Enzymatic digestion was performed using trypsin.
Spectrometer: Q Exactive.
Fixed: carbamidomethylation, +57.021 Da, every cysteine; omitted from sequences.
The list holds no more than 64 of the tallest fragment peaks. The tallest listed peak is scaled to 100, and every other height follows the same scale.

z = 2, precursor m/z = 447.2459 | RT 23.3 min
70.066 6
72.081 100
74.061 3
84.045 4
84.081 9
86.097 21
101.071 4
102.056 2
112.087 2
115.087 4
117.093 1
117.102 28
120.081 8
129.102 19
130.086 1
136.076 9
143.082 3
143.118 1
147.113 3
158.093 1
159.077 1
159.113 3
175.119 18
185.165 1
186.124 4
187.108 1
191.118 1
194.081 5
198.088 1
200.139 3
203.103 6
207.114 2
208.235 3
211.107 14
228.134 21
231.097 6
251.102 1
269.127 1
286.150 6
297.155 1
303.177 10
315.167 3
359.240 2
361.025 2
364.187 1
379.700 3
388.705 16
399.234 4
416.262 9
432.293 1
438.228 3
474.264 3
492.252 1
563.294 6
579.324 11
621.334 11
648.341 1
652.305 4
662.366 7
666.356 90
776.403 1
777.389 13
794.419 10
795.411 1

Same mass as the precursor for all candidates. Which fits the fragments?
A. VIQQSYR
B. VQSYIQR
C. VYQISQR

(B)
Count the b and y ions that match: 2 for A, 8 for B and 3 for C.

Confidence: 99%
Assignments: [(175.12, "y1"), (303.18, "y2"), (416.26, "y3"), (579.32, "y4"), (666.36, "y5"), (794.42, "y6"), (228.13, "b2"), (315.17, "b3"), (158.09, "y1-NH3"), (286.15, "y2-NH3"), (399.23, "y3-NH3"), (648.34, "y5-H2O"), (776.40, "y6-H2O"), (777.39, "y6-NH3"), (388.71, "y6-H2O 2+"), (211.11, "b2-NH3"), (297.16, "b3-H2O"), (200.14, "a2"), (251.10, "SY internal"), (364.19, "SYI internal"), (72.08, "immonium V"), (84.05, "immonium Q-NH3"), (86.10, "immonium L/I"), (101.07, "immonium Q"), (112.09, "immonium R-NH3"), (136.08, "immonium Y")]